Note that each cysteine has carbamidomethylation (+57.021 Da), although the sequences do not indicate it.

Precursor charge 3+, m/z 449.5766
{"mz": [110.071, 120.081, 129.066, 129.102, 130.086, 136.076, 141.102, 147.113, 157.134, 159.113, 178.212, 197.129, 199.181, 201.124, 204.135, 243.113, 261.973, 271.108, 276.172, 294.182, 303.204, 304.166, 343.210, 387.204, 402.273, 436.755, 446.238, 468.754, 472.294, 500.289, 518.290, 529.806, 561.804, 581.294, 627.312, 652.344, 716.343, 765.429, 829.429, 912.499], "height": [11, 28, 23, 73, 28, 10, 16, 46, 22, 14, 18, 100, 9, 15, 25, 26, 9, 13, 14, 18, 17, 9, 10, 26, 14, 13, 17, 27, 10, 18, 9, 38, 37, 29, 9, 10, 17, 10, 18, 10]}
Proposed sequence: (-18.01)-EISVRPM(+15.99)EIFK
Posterior probability: 99%
Theoretical neutral mass: 1345.7064 Da
Precursor mass error: +1.2 ppm
Bonds covered: 6 of 10
Order taken from the database: E1-I2, R5-E8
Fragment annotation:
197.129  a2
129.102  y1-H2O
147.113  y1
529.806  y9-CH4SO++
561.804  y9++
120.081  immonium F
130.086  y1-NH3
468.754  y7++
204.135  y3++
294.182  y2
276.172  y2-H2O
436.755  y7-CH4SO++
343.210  int. SVR
518.290  y8++

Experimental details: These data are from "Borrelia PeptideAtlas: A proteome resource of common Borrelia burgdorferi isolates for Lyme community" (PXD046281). The sample was sourced from Borreliella burgdorferi. Experimental condition: run type: fraction series; strain: B31-5A4; extract: total proteome, high pH reversed-phase fractionation; fraction: fraction 8.